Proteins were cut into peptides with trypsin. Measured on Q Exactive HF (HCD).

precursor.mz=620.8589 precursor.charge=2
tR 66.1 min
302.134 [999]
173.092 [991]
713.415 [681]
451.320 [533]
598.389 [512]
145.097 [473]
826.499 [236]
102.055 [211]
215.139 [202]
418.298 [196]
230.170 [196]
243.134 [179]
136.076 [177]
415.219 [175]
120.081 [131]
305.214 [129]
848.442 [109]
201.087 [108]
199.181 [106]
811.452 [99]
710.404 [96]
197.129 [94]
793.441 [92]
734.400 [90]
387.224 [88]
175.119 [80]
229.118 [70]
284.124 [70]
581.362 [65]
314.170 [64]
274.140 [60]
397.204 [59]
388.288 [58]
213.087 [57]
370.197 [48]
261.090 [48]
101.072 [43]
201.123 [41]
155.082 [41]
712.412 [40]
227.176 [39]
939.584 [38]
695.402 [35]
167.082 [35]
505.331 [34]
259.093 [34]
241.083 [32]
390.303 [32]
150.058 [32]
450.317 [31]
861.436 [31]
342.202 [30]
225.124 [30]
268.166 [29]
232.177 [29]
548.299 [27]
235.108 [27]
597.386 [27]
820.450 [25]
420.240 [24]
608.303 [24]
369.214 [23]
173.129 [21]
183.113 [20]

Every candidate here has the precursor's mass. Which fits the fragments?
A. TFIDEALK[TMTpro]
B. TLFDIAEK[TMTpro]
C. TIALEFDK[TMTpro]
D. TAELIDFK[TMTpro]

TAELIDFK[TMTpro], option D. Series b and y, matched ions: 1 for A, 2 for B, 3 for C and 8 for D.

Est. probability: 99%
Peak assignments: 102.055 E immonium; 120.081 F immonium; 145.097 a_2; 155.082 b_2-18; 173.092 b_2; 199.181 internal LI-28; 201.087 internal AE; 201.123 internal ID-28; 215.139 internal EL-28; 225.124 internal EL-18; 227.176 internal LI; 229.118 internal ID; 243.134 internal EL; 274.140 a_3; 284.124 b_3-18; 302.134 b_3; 305.214 tag ion; 314.170 internal AEL; 342.202 internal LID; 387.224 a_4; 397.204 b_4-18; 415.219 b_4; 451.320 y_1; 581.362 y_2-17; 598.389 y_2; 695.402 y_3-18; 713.415 y_3; 826.499 y_4; 939.584 y_5